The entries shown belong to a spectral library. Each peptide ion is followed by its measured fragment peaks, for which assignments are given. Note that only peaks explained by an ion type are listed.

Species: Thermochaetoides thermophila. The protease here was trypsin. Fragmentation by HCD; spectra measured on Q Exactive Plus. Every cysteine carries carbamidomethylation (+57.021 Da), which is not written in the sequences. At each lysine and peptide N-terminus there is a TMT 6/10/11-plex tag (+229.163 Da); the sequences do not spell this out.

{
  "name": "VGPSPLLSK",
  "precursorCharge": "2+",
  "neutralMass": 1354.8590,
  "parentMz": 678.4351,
  "mz": [230.170, 242.113, 301.243, 329.237, 376.274, 386.259, 393.768, 463.307, 542.347, 570.338, 576.390, 669.433, 689.473, 752.480, 780.480, 786.527, 865.569, 873.564, 893.561, 952.597, 970.611, 980.598, 1009.628, 1027.632],
  "intensity": [71, 2, 35, 60, 26, 34, 5, 22, 10, 20, 26, 13, 3, 7, 15, 51, 4, 8, 20, 2, 36, 8, 3, 100],
  "annotation": ["tag ion", "GPS internal", "a1", "b1", "y1", "b2", "y5^2+", "y2", "a4", "b4", "y3", "precursor-H2O^2+", "y4", "a6", "b6", "y5", "a7", "y6", "b7", "y7-H2O", "y7", "b8", "y8-H2O", "y8"]
}
Estimated confidence: 0.99

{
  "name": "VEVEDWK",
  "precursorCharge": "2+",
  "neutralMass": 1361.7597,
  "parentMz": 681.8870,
  "mz": [102.055, 230.170, 301.243, 329.238, 376.275, 430.285, 458.280, 529.354, 557.349, 562.354, 658.395, 672.881, 677.383, 686.391, 801.419, 806.424, 905.492, 959.506, 987.498, 1016.525, 1034.535],
  "intensity": [6, 68, 20, 27, 23, 5, 39, 5, 14, 100, 4, 11, 18, 18, 96, 19, 18, 3, 9, 5, 26],
  "annotation": ["immonium E", "tag ion", "a1", "b1", "y1", "a2", "b2", "a3", "b3", "y2", "a4", "precursor-H2O^2+", "y3", "b4", "b5", "y4", "y5", "a6", "b6", "y6-H2O", "y6"]
}
Estimated confidence: 0.99

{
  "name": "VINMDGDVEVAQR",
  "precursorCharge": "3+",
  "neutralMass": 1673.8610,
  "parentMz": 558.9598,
  "mz": [102.054, 104.052, 175.118, 301.242, 329.237, 374.212, 442.321, 473.281, 556.366, 602.324, 701.392, 802.430, 873.439, 956.460, 974.480, 988.464],
  "intensity": [5, 30, 25, 11, 21, 48, 43, 57, 100, 98, 34, 25, 22, 13, 89, 15],
  "annotation": ["immonium E", "immonium M", "y1", "a1", "b1", "y3", "b2", "y4", "b3", "y5", "y6", "b5", "y8", "b7-H2O", "b7", "y9"]
}
Estimated confidence: 0.99

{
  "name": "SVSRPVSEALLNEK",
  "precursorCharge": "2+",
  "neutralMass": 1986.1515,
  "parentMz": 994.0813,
  "mz": [230.169, 317.200, 376.274, 388.273, 416.269, 487.306, 503.300, 505.317, 536.300, 602.333, 619.359, 628.363, 631.407, 642.374, 659.402, 684.906, 732.444, 741.926, 742.933, 786.448, 806.447, 827.524, 835.979, 838.498, 845.527, 855.521, 916.572, 925.528, 985.074, 985.571, 1043.601, 1045.607, 1054.568, 1071.596, 1114.627, 1125.606, 1132.632, 1142.633, 1227.718, 1255.720, 1311.728, 1328.758, 1340.804, 1351.771, 1368.808, 1482.837, 1571.889, 1611.886],
  "intensity": [29, 3, 19, 2, 3, 1, 2, 7, 1, 1, 12, 2, 2, 5, 12, 2, 7, 2, 2, 2, 5, 1, 2, 2, 3, 1, 8, 1, 32, 100, 3, 1, 2, 8, 1, 2, 3, 3, 2, 3, 2, 17, 3, 2, 4, 5, 1, 7],
  "annotation": ["tag ion", "b1", "y1", "a2", "b2", "y2-H2O", "b3", "y2", "b8^2+", "y3-NH3", "y3", "b10^2+", "a4", "b4-NH3", "b4", "b11^2+", "y4", "b12^2+", "y11^2+", "y12^2+", "b13^2+", "y5-H2O", "y13^2+", "b6-NH3", "y5", "b6", "y6", "b7-NH3", "precursor-H2O^2+", "precursor-NH3^2+", "a8", "y7", "b8-NH3", "b8", "y8-H2O", "b9-NH3", "y8", "b9", "a10", "b10", "y10-NH3", "y10", "a11", "b11-NH3", "b11", "b12", "y12", "b13"]
}
Estimated confidence: 0.99